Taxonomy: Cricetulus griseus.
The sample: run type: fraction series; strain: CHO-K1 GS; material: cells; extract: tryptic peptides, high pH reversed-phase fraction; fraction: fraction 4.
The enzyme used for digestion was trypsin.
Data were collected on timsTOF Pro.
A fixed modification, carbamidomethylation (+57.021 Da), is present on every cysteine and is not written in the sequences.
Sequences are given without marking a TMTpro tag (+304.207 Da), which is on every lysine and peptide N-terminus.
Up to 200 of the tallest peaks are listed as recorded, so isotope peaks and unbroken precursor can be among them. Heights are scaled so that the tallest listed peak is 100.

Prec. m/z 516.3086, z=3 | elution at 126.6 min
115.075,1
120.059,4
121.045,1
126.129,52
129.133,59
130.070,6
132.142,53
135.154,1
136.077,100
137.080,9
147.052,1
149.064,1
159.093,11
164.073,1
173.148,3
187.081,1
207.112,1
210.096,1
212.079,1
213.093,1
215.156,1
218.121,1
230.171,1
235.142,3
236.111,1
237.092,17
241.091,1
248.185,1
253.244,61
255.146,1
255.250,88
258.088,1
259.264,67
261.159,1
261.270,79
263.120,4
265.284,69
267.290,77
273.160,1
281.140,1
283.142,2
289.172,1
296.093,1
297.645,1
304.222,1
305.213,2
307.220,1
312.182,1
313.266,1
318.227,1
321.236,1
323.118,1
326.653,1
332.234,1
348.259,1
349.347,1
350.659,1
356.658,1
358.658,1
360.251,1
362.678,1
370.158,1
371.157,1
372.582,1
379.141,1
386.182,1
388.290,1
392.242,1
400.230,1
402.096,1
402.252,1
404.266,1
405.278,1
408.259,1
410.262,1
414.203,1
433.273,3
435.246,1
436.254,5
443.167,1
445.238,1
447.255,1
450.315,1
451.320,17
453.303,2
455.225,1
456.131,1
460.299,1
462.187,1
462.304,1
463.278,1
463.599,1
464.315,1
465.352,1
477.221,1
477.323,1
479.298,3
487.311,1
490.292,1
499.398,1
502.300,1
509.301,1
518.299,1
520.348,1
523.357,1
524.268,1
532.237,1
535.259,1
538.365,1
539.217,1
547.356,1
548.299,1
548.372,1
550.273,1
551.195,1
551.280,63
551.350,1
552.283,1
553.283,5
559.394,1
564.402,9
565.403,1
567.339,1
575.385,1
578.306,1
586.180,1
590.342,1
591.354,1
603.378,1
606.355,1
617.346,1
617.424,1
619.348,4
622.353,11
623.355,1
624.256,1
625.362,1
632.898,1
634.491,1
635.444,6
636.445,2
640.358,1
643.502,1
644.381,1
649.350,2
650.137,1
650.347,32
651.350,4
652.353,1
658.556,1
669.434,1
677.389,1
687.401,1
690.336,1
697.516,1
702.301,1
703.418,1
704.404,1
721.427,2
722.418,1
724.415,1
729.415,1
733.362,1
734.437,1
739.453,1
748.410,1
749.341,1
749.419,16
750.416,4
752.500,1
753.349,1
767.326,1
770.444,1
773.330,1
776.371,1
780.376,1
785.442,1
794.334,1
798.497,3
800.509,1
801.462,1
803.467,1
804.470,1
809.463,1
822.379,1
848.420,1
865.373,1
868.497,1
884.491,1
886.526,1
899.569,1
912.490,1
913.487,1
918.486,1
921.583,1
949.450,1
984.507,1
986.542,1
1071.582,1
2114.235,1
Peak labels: 451.32: y1, 564.40: y2, 635.44: y3, 318.23: y3^2, 798.50: y4, 436.25: b1, 551.28: b2, 650.35: b3, 749.42: b4, 912.49: b5, 408.26: a1, 622.35: a3, 721.43: a4, 136.08: Y immonium, 305.21: cleaved tag, 126.13: reporter, 129.13: reporter, 132.14: reporter, 135.15: reporter, 137.08: Y immonium+i, 552.28: b2+i, 565.40: y2+i, 623.36: a3+i, 636.45: y3+i, 651.35: b3+i, 652.35: b3+2i, 750.42: b4+i
Match: MDVVYALK (confidence 0.99)
Monoisotopic mass: 1545.9086 Da
Intensity explained: 45%
Cleavages seen: 7 of 7
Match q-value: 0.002
Measured neutral mass: 1545.904 Da
Peptide ends: one end was not made by the enzyme
Residues whose order the peaks leave open: none